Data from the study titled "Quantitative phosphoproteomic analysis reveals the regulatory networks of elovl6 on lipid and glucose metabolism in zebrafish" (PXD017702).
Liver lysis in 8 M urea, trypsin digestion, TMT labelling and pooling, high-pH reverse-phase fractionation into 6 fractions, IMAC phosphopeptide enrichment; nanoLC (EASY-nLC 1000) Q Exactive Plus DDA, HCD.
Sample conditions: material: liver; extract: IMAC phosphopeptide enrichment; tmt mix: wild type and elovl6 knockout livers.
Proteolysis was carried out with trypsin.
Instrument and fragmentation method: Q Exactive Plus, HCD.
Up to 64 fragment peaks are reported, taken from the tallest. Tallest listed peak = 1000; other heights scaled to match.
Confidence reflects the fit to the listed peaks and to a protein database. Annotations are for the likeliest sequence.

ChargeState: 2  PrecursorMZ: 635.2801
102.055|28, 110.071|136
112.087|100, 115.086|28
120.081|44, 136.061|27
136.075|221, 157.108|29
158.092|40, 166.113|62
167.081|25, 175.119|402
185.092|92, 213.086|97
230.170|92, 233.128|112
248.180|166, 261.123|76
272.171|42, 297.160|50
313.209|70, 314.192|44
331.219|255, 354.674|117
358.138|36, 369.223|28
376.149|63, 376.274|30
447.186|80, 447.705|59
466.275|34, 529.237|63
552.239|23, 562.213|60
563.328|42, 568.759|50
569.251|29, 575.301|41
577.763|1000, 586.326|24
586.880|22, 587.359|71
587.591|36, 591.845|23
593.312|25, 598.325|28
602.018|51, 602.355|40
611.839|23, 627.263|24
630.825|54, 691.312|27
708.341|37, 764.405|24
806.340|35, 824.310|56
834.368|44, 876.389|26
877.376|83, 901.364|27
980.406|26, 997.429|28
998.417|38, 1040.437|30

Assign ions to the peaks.
577.763 is y9(2+), 175.119 is y1, 331.219 is y2, 136.075 is immonium Y, 354.674 is y5(2+), 233.128 is int. PY-CO, 112.087 is immonium R-NH3, 213.086 is b2, 185.092 is a2, 877.376 is y7-NH3, 447.186 is b4, 261.123 is int. PY, 313.209 is y2-H2O, 529.237 is y8(2+), 376.149 is b3, 562.213 is b5, 447.705 is y7(2+), 824.310 is b7, 568.759 is y9-H2O(2+), 120.081 is immonium F, 314.192 is y2-NH3, 575.301 is y4-H2O, 158.092 is y1-NH3, 708.341 is y5, 358.138 is b3-H2O, 806.340 is y6-NH3, 1040.437 is y8-NH3, 569.251 is y9-NH3(2+), 157.108 is y1-H2O, 691.312 is y5-NH3, 876.389 is y7-H2O, 593.312 is y4

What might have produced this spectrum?
DPYADDFDRR (confidence 99%)

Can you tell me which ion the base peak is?
What appears at m/z 577.763 is y9(2+), namely the last 9 residues (PYADDFDRR), charge 2+.

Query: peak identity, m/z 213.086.
Identity of m/z 213.086: b2 - the first 2 residues (DP), charge 1+.